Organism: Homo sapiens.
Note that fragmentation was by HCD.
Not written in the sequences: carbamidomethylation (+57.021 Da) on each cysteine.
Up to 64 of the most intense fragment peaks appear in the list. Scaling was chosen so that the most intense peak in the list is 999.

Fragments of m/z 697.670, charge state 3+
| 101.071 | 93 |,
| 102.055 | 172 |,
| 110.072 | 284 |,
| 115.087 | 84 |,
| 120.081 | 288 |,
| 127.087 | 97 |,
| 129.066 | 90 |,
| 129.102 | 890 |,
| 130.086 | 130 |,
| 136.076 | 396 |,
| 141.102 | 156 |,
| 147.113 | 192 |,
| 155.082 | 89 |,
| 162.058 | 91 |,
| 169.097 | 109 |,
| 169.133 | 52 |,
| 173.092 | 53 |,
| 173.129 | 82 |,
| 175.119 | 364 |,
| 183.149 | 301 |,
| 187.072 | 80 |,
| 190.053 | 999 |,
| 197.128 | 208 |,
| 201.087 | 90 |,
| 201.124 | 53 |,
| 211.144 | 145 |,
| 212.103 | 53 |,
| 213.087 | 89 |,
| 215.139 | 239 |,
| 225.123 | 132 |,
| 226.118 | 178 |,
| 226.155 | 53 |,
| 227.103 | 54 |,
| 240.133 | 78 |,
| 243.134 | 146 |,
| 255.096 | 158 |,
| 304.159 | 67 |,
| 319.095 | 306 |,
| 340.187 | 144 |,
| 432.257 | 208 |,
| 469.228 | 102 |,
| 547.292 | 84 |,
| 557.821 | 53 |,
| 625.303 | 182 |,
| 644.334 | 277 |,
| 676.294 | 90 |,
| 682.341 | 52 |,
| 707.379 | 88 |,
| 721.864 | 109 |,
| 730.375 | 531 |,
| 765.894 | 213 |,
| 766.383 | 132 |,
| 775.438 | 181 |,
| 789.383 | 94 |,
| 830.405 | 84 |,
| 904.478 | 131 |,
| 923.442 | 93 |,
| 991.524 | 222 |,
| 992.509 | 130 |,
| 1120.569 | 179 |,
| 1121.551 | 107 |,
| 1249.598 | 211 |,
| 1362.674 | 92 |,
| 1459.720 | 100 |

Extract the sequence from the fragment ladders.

Neutral mass 2089.988 Da (precursor m/z 697.670, 3+).

y ions, from the C-terminus, starting at water plus a proton (19.018):
y1 175.119: +156.101 = R
y2 304.159: +129.040 = E
y3 432.257: +128.098 = K
y 775.438: +343.181 = residues left unassigned
y 904.478: +129.040 = E
y 991.524: +87.046 = S
y 1120.569: +129.045 = E
y 1249.598: +129.029 = E
y 1362.674: +113.076 = L/I
y 1459.720: +97.046 = P
Last y ion to MH+: 631.28 = residues left unassigned

Here is the b series, read from the N-terminus and starting from a proton (1.007):
b1 190.053: +189.046 = M(+15.99) with the terminal +42.01
b2 319.095: +129.042 = E

b 319.095 plus y 1459.720 differs from the neutral mass plus two protons by 313.19 = residues left unassigned

These singly charged ions give only part of the sequence: (+42.01)-M(+15.99)E(313.19 Da)PLEESE(343.181 Da)KER. Any L could be I.

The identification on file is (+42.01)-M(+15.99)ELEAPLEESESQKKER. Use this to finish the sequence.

313.19: LEA, 313.164 by calculation
343.181: SQK, 343.186 by calculation
Calculated mass 2089.984 Da; observed 2089.988 Da.

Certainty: 0.99
Annotated peaks:
- 101.071: immonium Q
- 102.055: immonium E
- 162.058: a(1)
- 175.119: y(1)
- 190.053: b(1)
- 255.096: b(2)-CH4SO
- 304.159: y(2)
- 319.095: b(2)
- 340.187: internal-PLE
- 432.257: y(3)
- 469.228: internal-PLEE
- 625.303: y(10)^2
- 721.864: y(12)-NH3^2
- 730.375: y(12)^2
- 765.894: y(13)^2
- 775.438: y(6)
- 830.405: y(14)^2
- 904.478: y(7)
- 991.524: y(8)
- 1120.569: y(9)
- 1249.598: y(10)
- 1362.674: y(11)
- 1459.720: y(12)